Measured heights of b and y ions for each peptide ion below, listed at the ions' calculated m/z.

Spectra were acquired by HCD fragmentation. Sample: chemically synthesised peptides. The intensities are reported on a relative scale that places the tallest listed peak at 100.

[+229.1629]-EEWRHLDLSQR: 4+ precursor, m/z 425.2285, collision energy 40
175.119	97	y1+
303.178	25	y2+
323.170	4	b5+++
359.213	36	b1+
390.210	82	y3+
399.207	8	b7+++
415.722	100	b4++
484.251	34	b5++
488.255	54	b2+
503.294	42	y4+
540.793	6	b6++
598.307	28	b7++
618.321	23	y5+
674.335	21	b3+
731.405	3	y6+
830.436	18	b4+
967.495	3	b5+

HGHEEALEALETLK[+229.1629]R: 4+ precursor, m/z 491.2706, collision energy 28
166.577	1	b3++
175.119	5	y1+
195.088	3	b2+
231.098	9	b4++
295.620	38	b5++
330.217	1	y6+++
331.138	50	b6++
332.147	11	b3+
373.758	10	y4++
387.680	11	b7++
434.605	3	y9+++
438.279	16	y5++
452.201	13	b8++
458.284	1	y10+++
461.189	5	b4+
487.720	5	b9++
494.821	24	y6++
530.340	68	y7++
590.232	7	b5+
594.861	100	y8++
609.005	2	y14+++
651.403	33	y9++
661.269	23	b6+
686.922	19	y10++
751.443	4	y11++
774.353	4	b7+
903.396	1	b8+
974.433	1	b9+

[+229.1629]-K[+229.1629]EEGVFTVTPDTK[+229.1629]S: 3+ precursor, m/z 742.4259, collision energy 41
294.218	5	b1++
358.739	18	b2++
388.721	7	y5++
423.260	46	b3++
451.771	100	b4++
463.308	25	y2+
501.305	90	b5++
564.355	74	y3+
574.839	66	b6++
587.428	14	b1+
625.363	30	b7++
662.372	4	y10++
674.897	3	b8++
679.382	26	y4+
716.471	8	b2+
725.421	1	b9++
776.435	60	y5+
845.513	13	b3+
877.483	14	y6+
902.535	22	b4+
976.551	4	y7+
1001.603	14	b5+
1077.599	4	y8+
1148.672	8	b6+
1224.667	1	y9+
1249.719	4	b7+
1348.788	1	b8+

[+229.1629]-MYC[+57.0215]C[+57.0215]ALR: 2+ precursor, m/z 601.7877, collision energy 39
175.119	100	y1+
288.203	7	y2+
359.240	9	y3+
361.211	38	b1+
519.271	8	y4+
524.274	30	b2+
679.301	12	y5+
684.305	40	b3+
842.365	39	y6+
844.335	41	b4+
915.372	37	b5+
1028.457	15	b6+

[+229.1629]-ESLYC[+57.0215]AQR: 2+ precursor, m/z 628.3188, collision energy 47
175.119	96	y1+
303.178	10	y2+
359.213	49	b1+
374.215	19	y3+
446.245	92	b2+
534.245	11	y4+
559.329	100	b3+
697.309	9	y5+
722.392	44	b4+
810.393	4	y6+
882.423	12	b5+
897.425	13	y7+

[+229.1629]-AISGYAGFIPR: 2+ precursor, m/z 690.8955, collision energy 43
175.119	36	y1+
272.172	70	y2+
301.207	100	b1+
385.256	8	y3+
414.291	32	b2+
501.323	15	b3+
532.324	3	y4+
558.345	32	b4+
589.346	6	y5+
660.383	7	y6+
721.408	34	b5+
792.445	19	b6+
823.446	3	y7+
849.467	61	b7+
880.468	9	y8+
967.500	20	y9+
996.535	17	b8+
1080.584	12	y10+
1109.619	3	b9+

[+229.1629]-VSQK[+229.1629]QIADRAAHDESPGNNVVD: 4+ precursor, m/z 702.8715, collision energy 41
134.045	4	y1+
233.113	24	y2+
329.239	12	b1+
451.297	5	b4++
495.637	4	b9+++
515.326	12	b5++
542.995	10	b11+++
544.329	4	b3+
571.869	9	b6++
588.681	24	b12+++
607.387	3	b7++
627.023	100	b13+++
664.901	28	b8++
670.037	56	b14+++
699.048	51	b15+++
731.399	7	b16+++
742.951	3	b9++
750.406	36	b17+++
788.420	46	b18+++
813.988	7	b11++
826.435	21	b19+++
882.518	6	b12++
940.031	16	b13++
1004.552	11	b14++
1048.068	8	b15++
1328.794	3	b8+

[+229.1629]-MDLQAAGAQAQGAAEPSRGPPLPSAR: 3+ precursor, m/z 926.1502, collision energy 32
175.119	50	y1+
361.211	25	b1+
430.241	25	y4+
476.238	100	b2+
567.823	75	y11++
589.322	25	b3+
717.380	50	b4+
788.417	50	b5+
794.452	25	y8+
859.455	25	b6+
916.476	25	b7+
959.498	25	y20++
987.513	25	b8+
995.017	50	y21++
1030.535	50	y22++
1094.565	25	y23++
1151.107	75	y24++
1208.620	25	y25++

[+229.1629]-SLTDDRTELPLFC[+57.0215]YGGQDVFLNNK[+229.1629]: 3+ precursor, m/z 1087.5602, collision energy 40
317.202	50	b1+
376.276	87	y1+
430.286	27	b2+
459.248	9	b6++
490.319	68	y2+
531.334	18	b3+
574.293	44	b8++
604.362	100	y3+
630.835	17	b9++
646.361	94	b4+
679.362	30	b10++
717.446	66	y4+
735.904	36	b11++
761.388	53	b5+
809.438	21	b12++
864.514	65	y5+
889.453	19	b13++
917.489	6	b6+
963.582	30	y6+
1028.006	7	b16++
1147.579	42	b8+
1206.668	7	y8+
1260.663	17	b9+
1320.711	14	y10+
1470.800	9	b11+

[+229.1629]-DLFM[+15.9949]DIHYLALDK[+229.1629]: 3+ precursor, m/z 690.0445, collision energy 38
345.197	18	b1+
376.276	100	y1+
458.281	19	b2+
491.303	49	y2+
544.819	13	y7++
559.281	52	b7++
604.387	52	y3+
605.350	32	b3+
640.813	12	b8++
658.874	2	y9++
675.424	83	y4+
697.355	4	b9++
732.873	2	b10++
752.385	4	b4+
788.508	62	y5+
867.412	53	b5+
951.571	34	y6+
980.496	29	b6+
1088.630	4	y7+

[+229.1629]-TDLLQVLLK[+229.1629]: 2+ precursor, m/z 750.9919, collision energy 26
331.218	17	b1+
376.276	92	y1+
446.245	100	b2+
489.360	50	y2+
559.329	34	b3+
602.444	69	y3+
672.413	62	b4+
701.512	45	y4+
800.472	49	b5+
829.571	51	y5+
899.540	63	b6+
942.655	32	y6+
1012.624	55	b7+
1055.739	84	y7+
1125.708	50	b8+
1170.766	20	y8+